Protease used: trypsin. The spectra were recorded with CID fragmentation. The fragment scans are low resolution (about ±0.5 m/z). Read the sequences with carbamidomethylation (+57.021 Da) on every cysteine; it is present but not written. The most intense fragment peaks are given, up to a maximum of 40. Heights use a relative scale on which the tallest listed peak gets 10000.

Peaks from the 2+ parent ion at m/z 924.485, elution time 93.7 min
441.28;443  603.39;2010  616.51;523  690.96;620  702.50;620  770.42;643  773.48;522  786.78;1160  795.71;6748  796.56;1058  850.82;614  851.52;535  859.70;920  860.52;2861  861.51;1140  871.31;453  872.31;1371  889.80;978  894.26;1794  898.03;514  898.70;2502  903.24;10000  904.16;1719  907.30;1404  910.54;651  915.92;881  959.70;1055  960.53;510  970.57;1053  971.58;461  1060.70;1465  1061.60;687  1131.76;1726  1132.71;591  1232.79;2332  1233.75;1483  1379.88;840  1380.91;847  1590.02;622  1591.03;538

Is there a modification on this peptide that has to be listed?
Yes, the peptide has carbamylation on the N-terminus.

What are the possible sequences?
  [Carbamyl]-SQPLFTATVSAVGGREGK: 0.85

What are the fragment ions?
* 795.71 = y16++
* 860.52 = y9
* 1232.79 = y13
* 603.39 = y6
* 1131.76 = y12
* 1233.75 = y13 13C
* 1060.70 = y11
* 786.78 = y16-H2O++
* 861.51 = y9 13C
* 959.70 = y10
* 970.57 = b9-H2O
* 859.70 = y17++
* 915.92 = p-H2O++
* 1380.91 = y14 13C
* 1379.88 = y14
* 1061.60 = y11 13C
* 770.42 = b7-H2O
* 1590.02 = y16
* 702.50 = y7
* 850.82 = y17-H2O++
* 1132.71 = y12 13C
* 1591.03 = y16 13C
* 851.52 = b17++
* 616.51 = b5
* 773.48 = y8
* 960.53 = y10 13C
* 441.28 = a4

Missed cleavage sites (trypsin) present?
Missed after R15; count 1.

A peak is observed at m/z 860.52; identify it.
The peak at m/z 860.52 belongs to y9, i.e. the last 9 residues (SAVGGREGK), charge 1+.

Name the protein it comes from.
Organic hydroperoxide resistance protein OhrA (ohrA, O34762), residues 2 to 19.